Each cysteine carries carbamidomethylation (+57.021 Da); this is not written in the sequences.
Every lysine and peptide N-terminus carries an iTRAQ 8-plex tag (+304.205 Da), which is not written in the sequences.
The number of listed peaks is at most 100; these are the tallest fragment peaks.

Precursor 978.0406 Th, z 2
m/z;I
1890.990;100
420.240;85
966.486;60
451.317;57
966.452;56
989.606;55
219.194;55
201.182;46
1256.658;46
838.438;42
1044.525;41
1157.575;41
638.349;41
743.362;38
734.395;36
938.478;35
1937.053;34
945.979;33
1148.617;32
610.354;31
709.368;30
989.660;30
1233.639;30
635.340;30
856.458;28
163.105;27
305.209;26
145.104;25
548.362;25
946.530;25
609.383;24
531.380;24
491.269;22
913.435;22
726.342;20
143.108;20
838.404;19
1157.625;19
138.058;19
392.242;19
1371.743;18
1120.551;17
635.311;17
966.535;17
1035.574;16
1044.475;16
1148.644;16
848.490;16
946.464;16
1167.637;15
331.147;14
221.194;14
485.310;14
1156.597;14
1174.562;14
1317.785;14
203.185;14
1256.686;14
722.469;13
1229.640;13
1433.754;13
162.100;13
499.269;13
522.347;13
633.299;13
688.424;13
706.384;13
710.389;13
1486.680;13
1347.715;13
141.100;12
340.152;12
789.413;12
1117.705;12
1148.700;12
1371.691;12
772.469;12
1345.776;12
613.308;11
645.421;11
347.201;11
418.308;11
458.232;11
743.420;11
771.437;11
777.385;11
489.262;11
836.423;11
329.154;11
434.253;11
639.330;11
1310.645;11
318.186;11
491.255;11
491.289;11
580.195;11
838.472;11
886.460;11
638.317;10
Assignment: DAFAEQPGLLSAK [0.99]
Modifications: only the fixed ones
Molecular formula: C74[13C]14H143N21[15N]2O26
Precursor mass error: -16.3 ppm
Precursor neutral mass: 1954.067 Da
Stretches of unproven order: P7-G8
What each peak is: cleaved tag (305.209); a1 (392.242); b1 (420.240); y1 (451.317); b2 (491.269); y2 (522.347); y3 (609.383); a3 (610.354); b3 (638.349); b4 (709.368); y4 (722.469); b5 (838.438); a6 (938.478); b6 (966.486); y7 (989.606); y8 (1117.705); b8 (1120.551); b9 (1233.639); y10 (1317.785); b11 (1433.754)

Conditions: The sample was prepared from Arachis hypogaea. Experimental condition: run type: fraction series; material: shell; extract: high-pH reversed-phase peptide fraction; itraq channels: mixed treatment conditions. Protease for the digest: trypsin. Acquisition was done on TripleTOF 5600.